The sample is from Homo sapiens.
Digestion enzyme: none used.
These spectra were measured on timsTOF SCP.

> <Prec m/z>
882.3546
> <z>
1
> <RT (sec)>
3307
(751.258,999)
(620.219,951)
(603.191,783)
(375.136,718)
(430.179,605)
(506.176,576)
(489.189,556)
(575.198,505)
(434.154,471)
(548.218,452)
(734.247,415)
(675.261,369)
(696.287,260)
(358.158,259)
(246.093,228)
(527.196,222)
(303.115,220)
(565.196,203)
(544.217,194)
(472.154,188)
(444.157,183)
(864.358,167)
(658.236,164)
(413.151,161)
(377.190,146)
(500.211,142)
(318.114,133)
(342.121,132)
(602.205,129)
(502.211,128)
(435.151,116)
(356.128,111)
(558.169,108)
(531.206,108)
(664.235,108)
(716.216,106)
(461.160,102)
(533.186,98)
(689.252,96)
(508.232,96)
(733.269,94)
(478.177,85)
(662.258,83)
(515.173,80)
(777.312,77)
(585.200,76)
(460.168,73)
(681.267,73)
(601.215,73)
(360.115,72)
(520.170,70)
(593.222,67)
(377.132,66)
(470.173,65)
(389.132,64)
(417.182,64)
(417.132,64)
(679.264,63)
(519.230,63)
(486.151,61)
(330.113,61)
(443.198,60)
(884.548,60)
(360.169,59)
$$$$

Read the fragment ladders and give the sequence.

In neutral form, the 1+ precursor at m/z 882.3546 has a mass of 881.347 Da.

y series, C-terminal residue first, counted from water plus a proton (19.018):
y 377.190: +358.172 = a gap of unknown composition
y 508.232: +131.042 = M
y 696.287: +188.055 = tentatively G + M, order unknown
Mass difference, last y ion to MH+: 186.07 = tentatively W, or A + D, or E + G, order unknown

b series, read from the N-terminus, starting from a proton (1.007):
b 318.114: +317.107 = tentatively M + W, order unknown
b 375.136: +57.022 = G
b 506.176: +131.040 = M
b 620.219: +114.043 = N
b 751.258: +131.039 = M
Remainder from the last b ion to MH+ minus water: 113.09 = L/I

Given the precursor mass, the b ion at 318.114 and the y ion at 696.287 break bonds that are 131.04 apart: M

Sequence with mass gaps: [186.07]MGMNML. Each L may be isoleucine.

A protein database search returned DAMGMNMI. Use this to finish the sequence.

DA accounts for the 186.07 gap (calc. 186.064).
The peptide's calculated mass is 881.345 Da.

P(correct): 99%
Fragment annotation:
mz,ion
751.258,b7
620.219,b6
603.191,b6-NH3
375.136,b4
506.176,b5
434.154,internal MGMN
548.218,y5-NH3
734.247,b7-NH3
696.287,y6
246.093,internal MN
303.115,internal GMN
864.358,p-H2O
377.190,y3
318.114,b3
602.205,b6-H2O
435.151,internal MGMN isotope
508.232,y4
478.177,a5
377.132,internal MNM
679.264,y6-NH3